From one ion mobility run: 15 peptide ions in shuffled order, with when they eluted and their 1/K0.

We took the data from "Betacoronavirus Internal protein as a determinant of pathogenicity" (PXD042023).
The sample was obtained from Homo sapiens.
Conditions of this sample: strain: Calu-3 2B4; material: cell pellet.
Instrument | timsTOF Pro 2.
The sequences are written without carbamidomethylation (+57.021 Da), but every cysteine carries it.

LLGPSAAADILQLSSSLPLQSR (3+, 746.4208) RT 53.9 min; 1/K0 = 1.022
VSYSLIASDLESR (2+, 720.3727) RT 46.7 min; 1/K0 = 1.031
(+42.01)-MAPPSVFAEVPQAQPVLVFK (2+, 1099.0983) RT 56.1 min; 1/K0 = 1.283
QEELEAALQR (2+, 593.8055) RT 26.7 min; 1/K0 = 0.895
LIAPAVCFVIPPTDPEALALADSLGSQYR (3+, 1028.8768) RT 56.4 min; 1/K0 = 1.173
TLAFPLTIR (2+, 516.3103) RT 43.9 min; 1/K0 = 0.847
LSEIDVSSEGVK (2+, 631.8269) RT 27.7 min; 1/K0 = 0.922
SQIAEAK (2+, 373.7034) RT 9.4 min; 1/K0 = 0.713
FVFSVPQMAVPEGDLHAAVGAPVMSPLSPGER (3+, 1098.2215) RT 51.3 min; 1/K0 = 1.137
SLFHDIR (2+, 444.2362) RT 22.0 min; 1/K0 = 0.809
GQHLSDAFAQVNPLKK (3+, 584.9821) RT 32.3 min; 1/K0 = 0.884
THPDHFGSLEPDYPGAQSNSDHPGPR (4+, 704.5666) RT 24.9 min; 1/K0 = 0.938
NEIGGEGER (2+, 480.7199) RT 18.0 min; 1/K0 = 0.802
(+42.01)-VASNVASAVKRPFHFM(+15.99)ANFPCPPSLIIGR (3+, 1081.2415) RT 48.8 min; 1/K0 = 1.144
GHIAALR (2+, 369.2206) RT 9.6 min; 1/K0 = 0.737